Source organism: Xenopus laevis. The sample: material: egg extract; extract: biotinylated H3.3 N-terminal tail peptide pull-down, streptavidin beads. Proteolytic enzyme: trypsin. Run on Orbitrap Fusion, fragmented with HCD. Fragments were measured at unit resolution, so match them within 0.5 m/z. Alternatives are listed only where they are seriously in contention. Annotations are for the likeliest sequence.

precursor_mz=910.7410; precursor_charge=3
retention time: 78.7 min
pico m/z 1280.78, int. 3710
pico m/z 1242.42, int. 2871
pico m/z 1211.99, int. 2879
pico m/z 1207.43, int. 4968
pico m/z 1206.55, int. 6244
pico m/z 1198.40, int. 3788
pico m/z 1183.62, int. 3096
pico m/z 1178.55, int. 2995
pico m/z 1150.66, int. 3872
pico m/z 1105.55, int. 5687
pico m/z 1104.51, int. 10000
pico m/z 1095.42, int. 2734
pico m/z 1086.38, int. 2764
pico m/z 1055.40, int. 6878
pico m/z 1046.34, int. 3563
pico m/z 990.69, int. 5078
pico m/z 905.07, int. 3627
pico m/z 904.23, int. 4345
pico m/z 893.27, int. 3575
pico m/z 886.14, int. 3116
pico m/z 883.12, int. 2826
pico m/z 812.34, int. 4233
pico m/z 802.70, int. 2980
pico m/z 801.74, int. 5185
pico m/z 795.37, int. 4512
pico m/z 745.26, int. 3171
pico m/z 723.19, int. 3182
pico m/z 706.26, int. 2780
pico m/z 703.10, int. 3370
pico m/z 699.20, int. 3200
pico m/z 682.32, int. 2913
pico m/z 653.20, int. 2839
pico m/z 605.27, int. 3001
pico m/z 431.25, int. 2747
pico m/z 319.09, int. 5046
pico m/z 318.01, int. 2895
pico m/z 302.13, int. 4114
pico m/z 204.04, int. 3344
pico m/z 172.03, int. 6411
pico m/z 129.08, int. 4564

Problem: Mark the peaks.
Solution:
1104.51: y(19)^2
1055.40: y(18)^2
172.03: b(2)
1206.55: y(21)^2
801.74: y(14)^2
990.69: y(17)^2
319.09: b(3)
129.08: y(1)-H2O
795.37: b(14)-H2O^2
1150.66: b(20)^2
893.27: y(8)
204.04: y(2)
723.19: y(6)
318.01: y(3)
706.26: y(6)-NH3
1086.38: b(19)^2
431.25: y(4)
1095.42: y(19)-H2O^2

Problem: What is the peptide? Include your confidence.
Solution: {"NGFGFVEFDDHRDADDAVYELNGK": "99%"}